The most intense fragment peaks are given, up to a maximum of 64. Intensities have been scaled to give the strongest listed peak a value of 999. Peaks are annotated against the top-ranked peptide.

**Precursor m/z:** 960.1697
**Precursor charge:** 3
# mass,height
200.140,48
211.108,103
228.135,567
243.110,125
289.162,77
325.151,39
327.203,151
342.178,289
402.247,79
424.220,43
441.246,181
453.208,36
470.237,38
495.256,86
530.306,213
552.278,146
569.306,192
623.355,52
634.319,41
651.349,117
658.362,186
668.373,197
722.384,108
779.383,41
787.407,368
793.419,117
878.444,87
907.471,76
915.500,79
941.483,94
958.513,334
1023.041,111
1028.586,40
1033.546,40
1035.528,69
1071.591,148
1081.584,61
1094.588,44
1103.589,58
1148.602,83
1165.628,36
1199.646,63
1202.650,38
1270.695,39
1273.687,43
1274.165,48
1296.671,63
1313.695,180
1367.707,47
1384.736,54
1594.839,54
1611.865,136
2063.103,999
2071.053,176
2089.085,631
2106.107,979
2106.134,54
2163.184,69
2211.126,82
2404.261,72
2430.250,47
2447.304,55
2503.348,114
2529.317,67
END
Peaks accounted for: no assignments
Suggested sequence: unidentified

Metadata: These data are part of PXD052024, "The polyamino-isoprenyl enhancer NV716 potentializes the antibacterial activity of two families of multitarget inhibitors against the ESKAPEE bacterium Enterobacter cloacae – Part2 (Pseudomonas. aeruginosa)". The sample was obtained from Pseudomonas aeruginosa BWHPSA046. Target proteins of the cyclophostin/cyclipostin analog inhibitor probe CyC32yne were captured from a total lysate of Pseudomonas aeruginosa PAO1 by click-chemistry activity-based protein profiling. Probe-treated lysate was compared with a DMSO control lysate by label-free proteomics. Conditions of this sample: strain: PAO1; material: total cell lysate; extract: streptavidin enrichment of desthiobiotin-clicked proteins. The digest was prepared with trypsin. What were the spectra measured on? Q Exactive Plus. These are deconvoluted peaks, so an ion of higher charge, the precursor included, can appear at its 1+ m/z.